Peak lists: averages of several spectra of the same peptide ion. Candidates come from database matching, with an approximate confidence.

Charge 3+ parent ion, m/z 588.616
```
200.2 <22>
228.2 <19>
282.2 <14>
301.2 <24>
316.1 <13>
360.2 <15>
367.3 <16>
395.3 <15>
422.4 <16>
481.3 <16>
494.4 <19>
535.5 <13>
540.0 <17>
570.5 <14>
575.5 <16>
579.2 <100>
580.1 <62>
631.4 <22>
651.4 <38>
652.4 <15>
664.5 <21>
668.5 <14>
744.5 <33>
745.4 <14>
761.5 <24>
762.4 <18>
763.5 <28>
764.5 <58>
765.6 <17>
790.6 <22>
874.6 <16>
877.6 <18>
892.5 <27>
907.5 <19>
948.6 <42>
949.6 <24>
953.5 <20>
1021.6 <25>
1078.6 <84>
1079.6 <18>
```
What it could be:
  AIN(+0.98)EDAAGNYIHYGVR (confidence 0.65)
  AINEDAAGN(+0.98)YIHYGVR (confidence 0.35)
The doubt is over which residue is modified.
Organism: Escherichia coli
Fragment ions, assuming the first:
282.2	b3-H2O+
494.4	y4+
540.0	y9++
575.5	y10++
631.4	y5+
668.5	y12++
744.5	y6+
745.4	y6+ isotope
790.6	y14++
907.5	y7+
1021.6	y8+
1078.6	y9+
1079.6	y9+ isotope

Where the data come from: Organism(s): Escherichia coli. How were the ions fragmented? By HCD. Fragment masses are of low resolution, good to about 0.5 m/z.